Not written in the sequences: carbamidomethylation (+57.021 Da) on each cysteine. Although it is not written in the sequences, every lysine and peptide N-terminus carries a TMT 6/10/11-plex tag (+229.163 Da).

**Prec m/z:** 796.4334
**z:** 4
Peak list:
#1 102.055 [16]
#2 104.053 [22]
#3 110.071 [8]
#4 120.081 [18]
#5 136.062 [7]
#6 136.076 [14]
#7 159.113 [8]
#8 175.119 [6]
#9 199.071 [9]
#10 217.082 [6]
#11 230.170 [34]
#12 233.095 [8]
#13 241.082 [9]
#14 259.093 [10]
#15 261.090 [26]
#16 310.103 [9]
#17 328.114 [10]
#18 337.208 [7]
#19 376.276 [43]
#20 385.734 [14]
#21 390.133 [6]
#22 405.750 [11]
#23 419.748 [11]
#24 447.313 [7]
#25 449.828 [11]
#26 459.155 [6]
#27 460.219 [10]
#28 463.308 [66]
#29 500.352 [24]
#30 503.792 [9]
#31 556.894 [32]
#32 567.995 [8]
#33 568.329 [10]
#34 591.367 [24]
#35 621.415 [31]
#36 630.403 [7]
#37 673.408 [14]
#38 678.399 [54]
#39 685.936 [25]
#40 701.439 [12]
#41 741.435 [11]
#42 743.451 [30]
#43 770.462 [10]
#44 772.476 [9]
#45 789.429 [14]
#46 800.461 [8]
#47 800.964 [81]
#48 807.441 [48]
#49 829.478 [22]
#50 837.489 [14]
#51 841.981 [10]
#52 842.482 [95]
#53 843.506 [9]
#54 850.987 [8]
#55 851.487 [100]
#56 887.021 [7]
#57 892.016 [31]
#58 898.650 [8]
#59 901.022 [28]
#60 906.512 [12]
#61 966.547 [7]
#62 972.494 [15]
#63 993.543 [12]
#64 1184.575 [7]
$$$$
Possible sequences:
* KVLVTIEEDDTVMEESVESQSK	99%
Elemental formula: C128[13C]12H235N28[15N]3O49S; Monoisotopic mass: 3181.6884 Da; Precursor error: +5.0 ppm; Share of listed intensity explained: 73%; Bonds covered: 17 of 21; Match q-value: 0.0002; Protein match: N-acetylneuraminic acid synthase (Sialic acid synthase) (Predicted), isoform CRA_b (Nans_predicted, A6IJC3); Observed mass: 3181.704 Da; Stretches of unproven order: K1-V4
Fragment annotation:
  851.49 b11++
  842.48 b11-H2O++
  800.96 b10++
  463.31 y2
  678.40 y4
  807.44 y5
  376.28 y1
  230.17 cleaved tag
  556.89 b6++
  892.02 b12-H2O++
  621.42 b7++
  743.45 b9++
  901.02 b12++
  261.09 ME internal
  685.94 b8++
  591.37 y3
  500.35 b5++
  104.05 imm(M)
  102.06 imm(E)
  789.43 y5-H2O
  993.54 y7
  906.51 y6
  449.83 b4++
  259.09 EE internal
  241.08 EE-H2O internal
  199.07 DT-H2O internal
  233.10 ME-CO internal
  898.65 b4
  966.55 b13++
  390.13 MEE internal
  217.08 DT internal

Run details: Organism(s): Rattus norvegicus. The sample: strain: INS-1E; material: cell lysate; medium: Krebs-Ringer bicarbonate HEPES buffer; extract: TiO2 phosphopeptide-enriched; multiplexed conditions: high glucose 16.7 mM and low glucose 2.5 mM at 5, 30 and 60 min. Proteins were subjected to digestion with trypsin. Run on LTQ Orbitrap Elite.